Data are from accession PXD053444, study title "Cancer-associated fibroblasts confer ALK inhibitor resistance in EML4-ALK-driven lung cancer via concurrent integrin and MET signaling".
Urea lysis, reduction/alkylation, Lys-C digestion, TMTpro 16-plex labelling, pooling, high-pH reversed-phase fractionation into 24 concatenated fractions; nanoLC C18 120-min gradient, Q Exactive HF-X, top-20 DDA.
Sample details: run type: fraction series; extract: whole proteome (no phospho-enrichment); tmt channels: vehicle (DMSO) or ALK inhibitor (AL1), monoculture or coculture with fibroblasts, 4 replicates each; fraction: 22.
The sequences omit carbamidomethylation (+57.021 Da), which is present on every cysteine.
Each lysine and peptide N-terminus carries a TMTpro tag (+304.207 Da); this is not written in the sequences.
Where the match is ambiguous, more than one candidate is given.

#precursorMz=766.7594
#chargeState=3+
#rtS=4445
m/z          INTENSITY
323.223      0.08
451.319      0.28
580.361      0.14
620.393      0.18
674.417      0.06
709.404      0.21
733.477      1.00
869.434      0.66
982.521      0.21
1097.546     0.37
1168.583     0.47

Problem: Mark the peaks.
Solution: 451.319 y1 +K | 580.361 y2 +E | 709.404 y3 +E | 869.434 y4 +C | 982.521 y5 +I | 1097.546 y6 +D | 1168.583 y7 +A | 620.393 b3 +TTL | 733.477 b4 +L

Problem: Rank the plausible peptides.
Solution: TTLLHFIADICEEK
Probability correct: 0.99

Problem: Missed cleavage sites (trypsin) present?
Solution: The peptide contains none.

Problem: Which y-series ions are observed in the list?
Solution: y1, y2, y3, y4, y5, y6 and y7.

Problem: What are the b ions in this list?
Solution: b3 and b4.